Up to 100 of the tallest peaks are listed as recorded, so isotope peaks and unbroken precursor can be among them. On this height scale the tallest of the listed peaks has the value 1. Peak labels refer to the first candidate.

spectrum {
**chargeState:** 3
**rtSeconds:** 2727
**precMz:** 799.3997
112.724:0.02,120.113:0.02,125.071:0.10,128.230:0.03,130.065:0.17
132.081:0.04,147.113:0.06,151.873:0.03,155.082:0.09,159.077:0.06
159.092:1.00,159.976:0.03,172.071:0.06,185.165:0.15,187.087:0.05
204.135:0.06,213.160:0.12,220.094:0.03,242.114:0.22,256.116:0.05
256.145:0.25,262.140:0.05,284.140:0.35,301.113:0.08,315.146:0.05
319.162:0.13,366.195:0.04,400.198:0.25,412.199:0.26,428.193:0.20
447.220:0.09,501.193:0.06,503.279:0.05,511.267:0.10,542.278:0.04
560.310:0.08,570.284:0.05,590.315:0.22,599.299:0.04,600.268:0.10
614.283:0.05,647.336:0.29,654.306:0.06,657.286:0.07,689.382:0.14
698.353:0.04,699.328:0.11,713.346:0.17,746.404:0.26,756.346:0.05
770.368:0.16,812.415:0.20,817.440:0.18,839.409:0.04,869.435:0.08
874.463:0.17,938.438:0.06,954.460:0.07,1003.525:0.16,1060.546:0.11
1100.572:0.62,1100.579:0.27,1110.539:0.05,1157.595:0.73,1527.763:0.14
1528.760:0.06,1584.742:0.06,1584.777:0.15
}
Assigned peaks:
147.113: y1 +K
262.140: y2 +D
503.279: y4 +LQ
590.315: y5 +S
689.382: y6 +V
817.440: y7 +Q
1003.525: y8 +W
1100.572: y9 +P
1527.763: y13
213.160: b2 +IV
570.284: b5 +NGE[Carbamidomethyl]
699.328: b6 +E
770.368: b7 +A
869.435: b8 +V
1110.539: b11 +PGS
187.087: y3-17^2+
542.278: y9-17^2+
185.165: a2
242.114: internal PGS
412.199: internal PWQ
428.193: internal PGSW
511.267: internal PWQV
159.092: immonium W
1528.760: y13 isotope
Possible peptides:
1. IVNGE[Carbamidomethyl]EAVPGSWPWQVSLQDK (confidence 50%)
2. [Carbamidomethyl]-IVNGEEAVPGSWPWQVSLQDK (confidence 15%)
Positional isomers that this scan does not fully resolve.
Precursor neutral mass: 2395.177 Da

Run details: Conditions of this sample: material: chymotrypsinogen protein. Proteins were subjected to digestion with trypsin. Peptides were fragmented with HCD.